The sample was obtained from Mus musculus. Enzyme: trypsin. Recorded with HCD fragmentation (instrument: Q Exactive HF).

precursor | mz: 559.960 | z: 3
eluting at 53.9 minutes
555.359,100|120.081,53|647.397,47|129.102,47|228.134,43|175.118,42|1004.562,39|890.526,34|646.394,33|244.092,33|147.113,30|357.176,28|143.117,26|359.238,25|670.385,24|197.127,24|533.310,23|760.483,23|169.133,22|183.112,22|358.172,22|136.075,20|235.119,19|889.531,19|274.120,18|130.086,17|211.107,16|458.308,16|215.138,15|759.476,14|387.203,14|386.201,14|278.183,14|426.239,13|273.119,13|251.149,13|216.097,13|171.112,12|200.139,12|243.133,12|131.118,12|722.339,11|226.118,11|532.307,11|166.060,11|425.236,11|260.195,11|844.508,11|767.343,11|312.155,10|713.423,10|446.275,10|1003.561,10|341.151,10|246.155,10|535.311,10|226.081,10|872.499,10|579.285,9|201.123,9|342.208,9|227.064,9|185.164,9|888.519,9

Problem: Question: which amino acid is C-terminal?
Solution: Residue: arginine (R).

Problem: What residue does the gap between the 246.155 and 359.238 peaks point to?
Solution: With a residue mass of 113.084, leucine or isoleucine (L/I) matches the gap of 113.083.

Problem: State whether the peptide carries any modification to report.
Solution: None to report.

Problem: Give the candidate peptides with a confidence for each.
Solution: GMPHSLSGLQDPVIAR (high, 99%)

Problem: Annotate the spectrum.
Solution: {"175.12": "y1", "246.16": "y2", "278.18": "y5++", "312.16": "int(DPV)", "357.18": "int(LQD)", "359.24": "y3", "386.20": "int(SGLQ)", "425.24": "int(DPVI)", "458.31": "y4", "555.36": "y5", "579.29": "int(PHSLSG)", "670.39": "y6", "767.34": "b8"}

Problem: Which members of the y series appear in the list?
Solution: y1, y2, y3, y4, y5 and y6.

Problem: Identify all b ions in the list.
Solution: b8.